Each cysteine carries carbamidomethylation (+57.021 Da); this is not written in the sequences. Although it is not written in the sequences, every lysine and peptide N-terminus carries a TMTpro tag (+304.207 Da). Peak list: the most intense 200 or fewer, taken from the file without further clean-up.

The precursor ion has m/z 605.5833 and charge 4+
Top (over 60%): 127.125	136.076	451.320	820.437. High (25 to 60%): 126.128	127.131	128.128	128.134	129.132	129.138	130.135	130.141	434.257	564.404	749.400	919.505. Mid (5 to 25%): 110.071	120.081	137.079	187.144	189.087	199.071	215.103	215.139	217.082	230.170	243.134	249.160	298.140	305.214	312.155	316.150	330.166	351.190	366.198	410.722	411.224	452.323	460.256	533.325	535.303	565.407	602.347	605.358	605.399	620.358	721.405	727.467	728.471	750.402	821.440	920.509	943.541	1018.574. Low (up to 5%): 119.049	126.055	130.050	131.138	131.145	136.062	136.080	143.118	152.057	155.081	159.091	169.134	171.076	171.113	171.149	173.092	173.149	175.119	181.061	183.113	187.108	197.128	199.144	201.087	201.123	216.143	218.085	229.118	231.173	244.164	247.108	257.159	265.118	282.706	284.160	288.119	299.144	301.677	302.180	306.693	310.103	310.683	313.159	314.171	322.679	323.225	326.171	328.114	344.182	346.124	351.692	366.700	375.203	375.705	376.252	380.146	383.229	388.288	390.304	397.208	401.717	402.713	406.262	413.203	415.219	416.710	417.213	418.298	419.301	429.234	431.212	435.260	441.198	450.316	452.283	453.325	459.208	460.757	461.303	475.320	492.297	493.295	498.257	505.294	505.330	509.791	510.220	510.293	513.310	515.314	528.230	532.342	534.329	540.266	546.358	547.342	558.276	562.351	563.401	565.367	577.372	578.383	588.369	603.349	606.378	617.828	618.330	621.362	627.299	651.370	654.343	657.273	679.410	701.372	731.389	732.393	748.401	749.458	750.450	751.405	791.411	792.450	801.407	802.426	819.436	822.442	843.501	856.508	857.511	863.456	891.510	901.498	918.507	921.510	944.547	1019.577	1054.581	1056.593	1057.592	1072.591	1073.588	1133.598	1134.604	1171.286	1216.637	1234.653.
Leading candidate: EVSEAVVDTLESEYLK, 0.99
Elemental formula: C95[13C]14H177N19[15N]4O37 | Calculated mass: 2418.3027 Da | Error: +0.6 ppm | Explained intensity: 79% | Bonds covered: 15 of 15 | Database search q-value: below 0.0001 | Protein's organism: Homo sapiens | Precursor neutral mass: 2418.304 Da | Order not shown by the fragments: none
Peaks accounted for: y(1)+ 451.320, y(2)+ 564.404, y(2)++ 282.706, y(3)+ 727.467, y(4)+ 856.508, y(5)+ 943.541, y(6)+ 1072.591, y(9)++ 701.372, b(1)+ 434.257, b(2)+ 533.325, b(3)+ 620.358, b(4)+ 749.400, b(5)+ 820.437, b(6)+ 919.505, b(7)+ 1018.574, b(8)+ 1133.598, b(9)+ 1234.653, y(6)-H2O+ 1054.581, b(2)-H2O+ 515.314, b(3)-H2O+ 602.347, b(4)-H2O+ 731.389, b(5)-H2O+ 802.426, b(6)-H2O+ 901.498, b(9)-H2O+ 1216.637, a(1)+ 406.262, a(2)+ 505.330, a(4)+ 721.405, a(6)+ 891.510, int. AV-CO 143.118, int. AV 171.113, int. VV-CO 171.149, int. EA-CO 173.092, int. VS 187.108, int. TL-CO 187.144, int. SE-CO 189.087, int. TL-H2O 197.128, int. SE-H2O 199.071, int. VV 199.144, int. EA 201.087, int. VD 215.103, int. TL 215.139, int. SE 217.082, int. LE 243.134, int. SEA 288.119, int. VSE-H2O 298.140, int. DTL-H2O 312.155, int. VVD 314.171, int. VSE 316.150, int. TLE-H2O 326.171, int. ESE-H2O 328.114, int. DTL 330.166, int. TLE 344.182, int. ESE 346.124, int. SEY 380.146, int. VVDT 415.219, int. VDTL 429.234, int. TLES 431.212, int. DTLE 459.208, Imm-Y 136.076, whole tag 305.214, reporter ion 126.128, reporter ion 127.125, reporter ion 127.131, reporter ion 128.128, reporter ion 128.134, reporter ion 129.132, reporter ion 129.138, reporter ion 130.135, reporter ion 130.141, reporter ion 131.138, reporter ion 131.145, Imm-Y 13C 137.079, int. TL 13C 216.143, int. SE 13C 218.085, int. VSE-H2O 13C 299.144, int. DTL-H2O 13C 313.159, b(1)+ 13C 435.260, y(1)+ 13C 452.323, y(1)+ 13C2 453.325, b(2)+ 13C 534.329, y(2)+ 13C 565.407, b(3)-H2O+ 13C 603.349, b(3)+ 13C 621.362, y(3)+ 13C 728.471, b(4)-H2O+ 13C 732.393, b(4)+ 13C 750.402, b(4)+ 13C2 751.405, b(5)+ 13C 821.440, b(5)+ 13C2 822.442, y(4)+ 13C 857.511, b(6)+ 13C 920.509, b(6)+ 13C2 921.510, y(5)+ 13C 944.547, b(7)+ 13C 1019.577, y(6)+ 13C 1073.588, b(8)+ 13C 1134.604

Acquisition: The sample material stems from Homo sapiens. The proteins were cleaved with trypsin. Mass spectrometer Orbitrap Exploris 480, fragmentation HCD.